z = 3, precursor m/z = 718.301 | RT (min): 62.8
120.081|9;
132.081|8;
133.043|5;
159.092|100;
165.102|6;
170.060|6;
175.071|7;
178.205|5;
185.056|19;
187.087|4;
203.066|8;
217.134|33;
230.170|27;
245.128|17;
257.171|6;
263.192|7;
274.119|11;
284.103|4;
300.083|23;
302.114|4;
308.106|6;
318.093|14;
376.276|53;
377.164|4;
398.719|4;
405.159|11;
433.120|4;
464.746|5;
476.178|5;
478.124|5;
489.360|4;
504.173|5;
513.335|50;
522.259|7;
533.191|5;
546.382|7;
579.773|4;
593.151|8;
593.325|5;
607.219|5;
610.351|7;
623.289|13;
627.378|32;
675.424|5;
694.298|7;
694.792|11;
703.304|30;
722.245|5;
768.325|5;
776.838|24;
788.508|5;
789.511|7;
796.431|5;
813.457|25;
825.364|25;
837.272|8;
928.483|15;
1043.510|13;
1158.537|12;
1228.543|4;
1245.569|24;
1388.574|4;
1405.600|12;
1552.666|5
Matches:
- DSDWPFC(cam)SDDDWNHK(tmt)	99%
Modified residues: carbamidomethylation on C7 and a TMT 6/10/11-plex tag on K15
Elemental formula: C91[13C]4H126N23[15N]O32S
Calculated mass: 2151.8795 Da
Protein: Fibrinogen alpha chain (Fga, E9PV24)
Protein positions: 50-64
Stretches of unproven order: D1-S2
Peak assignments: W immonium 159.092; y(1) 376.276; y(2) 513.335; internal PF-CO 217.134; y(3) 627.378; y(9)++ 703.304; cleaved tag 230.170; y(4) 813.457; y(11)++ 825.364; y(8) 1245.569; y(10)++ 776.838; b(3)-H2O 300.083; b(2)-H2O 185.056; internal PF 245.128; y(5) 928.483; b(3) 318.093; y(8)++ 623.289; y(6) 1043.510; y(9) 1405.600; y(7) 1158.537; internal PFC(cam) 405.159; y(9)-NH3++ 694.792; internal DW-CO 274.119; F immonium 120.081; b(2) 203.066; y(3)-NH3 610.351; y(6)++ 522.259; y(9)-H2O++ 694.298; a(2) 175.071; y(2)++ 257.171; internal FC(cam) 308.106; internal PFC(cam)SD 607.219; y(10)-NH3++ 768.325; a(4) 476.178; internal PFC(cam)SDD 722.245; y(5)++ 464.746; b(4) 504.173; y(4)-NH3 796.431; C(cam) immonium 133.043; y(10) 1552.666; internal C(cam)SDD 478.124; internal DW 302.114; y(8)-NH3 1228.543; y(9)-NH3 1388.574; y(4)-NH3++ 398.719; y(7)++ 579.773; internal SDDD 433.120

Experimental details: Species of origin: Mus musculus. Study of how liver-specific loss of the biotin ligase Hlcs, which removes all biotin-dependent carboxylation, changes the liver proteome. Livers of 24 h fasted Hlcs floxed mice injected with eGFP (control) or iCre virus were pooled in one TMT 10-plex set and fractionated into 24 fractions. Experimental condition: run type: fraction series; material: liver; genotype: Hlcs floxed; time: 24 h fasted; tmt mix: eGFP-injected control and iCre-injected Hlcs liver knockout; fraction: 23. Proteins were digested with trypsin. Instrument = Orbitrap Fusion Lumos; fragmentation = HCD.